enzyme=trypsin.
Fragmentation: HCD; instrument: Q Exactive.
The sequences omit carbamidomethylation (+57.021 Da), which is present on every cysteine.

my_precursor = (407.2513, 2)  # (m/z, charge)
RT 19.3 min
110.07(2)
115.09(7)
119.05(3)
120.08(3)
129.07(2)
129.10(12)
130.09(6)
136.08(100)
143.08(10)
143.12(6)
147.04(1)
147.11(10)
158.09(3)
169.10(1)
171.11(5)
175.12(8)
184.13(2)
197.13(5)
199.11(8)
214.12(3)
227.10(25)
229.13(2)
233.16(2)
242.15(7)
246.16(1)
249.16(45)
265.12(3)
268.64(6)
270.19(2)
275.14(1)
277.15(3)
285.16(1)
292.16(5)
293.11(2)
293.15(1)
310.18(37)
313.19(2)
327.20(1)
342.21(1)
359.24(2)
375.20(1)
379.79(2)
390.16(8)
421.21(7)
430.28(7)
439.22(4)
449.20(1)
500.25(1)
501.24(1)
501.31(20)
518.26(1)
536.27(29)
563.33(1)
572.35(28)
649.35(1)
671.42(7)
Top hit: AAVAAALAR
Confidence in the match: 50%
Not ruled out: AAVAAAIAR (50%)
Neutral mass: 812.488 Da
Fragment annotation (best match): a2 (115.09), b2 (143.08), y1-NH3 (158.09), y1 (175.12), internal AAA (214.12), y2-NH3 (229.13), b3 (242.15), y2 (246.16), b4 (313.19), internal AAAL (327.20), y3-NH3 (342.21), y3 (359.24), y4 (430.28), y5 (501.31), y6 (572.35), y7 (671.42)